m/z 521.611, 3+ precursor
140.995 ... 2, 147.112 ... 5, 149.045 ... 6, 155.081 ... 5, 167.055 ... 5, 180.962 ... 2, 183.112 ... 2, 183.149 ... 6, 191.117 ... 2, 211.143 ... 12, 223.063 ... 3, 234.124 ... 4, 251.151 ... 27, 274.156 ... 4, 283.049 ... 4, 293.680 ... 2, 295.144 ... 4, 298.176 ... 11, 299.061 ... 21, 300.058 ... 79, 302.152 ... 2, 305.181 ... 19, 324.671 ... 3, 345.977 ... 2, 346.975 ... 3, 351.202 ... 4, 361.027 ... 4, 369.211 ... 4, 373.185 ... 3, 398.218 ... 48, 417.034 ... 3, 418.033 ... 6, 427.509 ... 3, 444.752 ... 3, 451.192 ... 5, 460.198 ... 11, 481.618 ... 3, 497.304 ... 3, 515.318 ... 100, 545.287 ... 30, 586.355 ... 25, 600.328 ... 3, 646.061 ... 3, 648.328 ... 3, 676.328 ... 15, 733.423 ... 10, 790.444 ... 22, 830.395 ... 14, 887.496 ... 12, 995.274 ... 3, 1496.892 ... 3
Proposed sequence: LHFFMPGFAPLSAK [very high]
Mods: none
Cleavages seen: 10 of 13
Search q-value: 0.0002
Stretches of unproven order: L1-H2, P10-L11, S12-A13
Peak annotations: 147.112: y1 | 305.181: y3 | 515.318: y5 | 586.355: y6 | 293.680: y6²⁺ | 733.423: y7 | 790.444: y8 | 887.496: y9 | 251.151: b2 | 398.218: b3 | 545.287: b4 | 676.328: b5 | 830.395: b7 | 497.304: y5-H2O | 648.328: y12-NH3²⁺ | 155.081: internal PG | 183.149: internal PL-CO | 211.143: internal PL | 295.144: internal FF | 298.176: internal PLS | 369.211: internal APLS | 373.185: internal PGFA

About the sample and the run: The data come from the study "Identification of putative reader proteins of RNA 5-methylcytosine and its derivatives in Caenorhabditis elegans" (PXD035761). Sample source (organism): Caenorhabditis elegans. Experimental condition: material: whole worm lysate, RNA bait pulldown; time: gravid adult; medium: NGM plates with E. coli HB101. The proteins underwent trypsin digestion. Instrument of acquisition: Q Exactive. Note that fragments of known charge are reported as if singly charged.